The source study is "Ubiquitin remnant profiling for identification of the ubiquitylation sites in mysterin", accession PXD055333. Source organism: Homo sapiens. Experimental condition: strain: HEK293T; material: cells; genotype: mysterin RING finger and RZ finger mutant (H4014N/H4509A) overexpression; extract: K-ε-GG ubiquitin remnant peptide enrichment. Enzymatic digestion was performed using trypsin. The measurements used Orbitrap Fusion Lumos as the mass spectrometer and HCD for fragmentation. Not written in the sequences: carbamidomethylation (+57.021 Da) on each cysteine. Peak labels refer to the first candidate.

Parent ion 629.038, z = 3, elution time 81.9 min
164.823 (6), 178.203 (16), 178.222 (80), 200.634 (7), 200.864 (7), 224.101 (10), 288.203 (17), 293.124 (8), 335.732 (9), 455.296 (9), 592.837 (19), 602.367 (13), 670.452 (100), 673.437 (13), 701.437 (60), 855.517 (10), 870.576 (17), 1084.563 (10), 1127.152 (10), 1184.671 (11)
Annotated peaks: y6 at 670.452, y6^2+ at 335.732, y8 at 870.576, y11 at 1184.671, y11^2+ at 592.837, b3 at 455.296, b4 at 602.367, b5 at 701.437, b7 at 855.517, b9-H2O at 1084.563, a5 at 673.437
Match: K[+114.0429]IVFVPGCSIPLTIVK
Match confidence: 90%
Modifications: a diglycine remnant of ubiquitin on K1; Molecular formula: C88H149N21O22S; Calculated monoisotopic mass: 1884.0907 Da; Cleavages seen: 6 of 15; Observed mass: 1884.092 Da; Order not fixed by the main ion series: K1-V3, P6-G7, S9-I10, P11-K16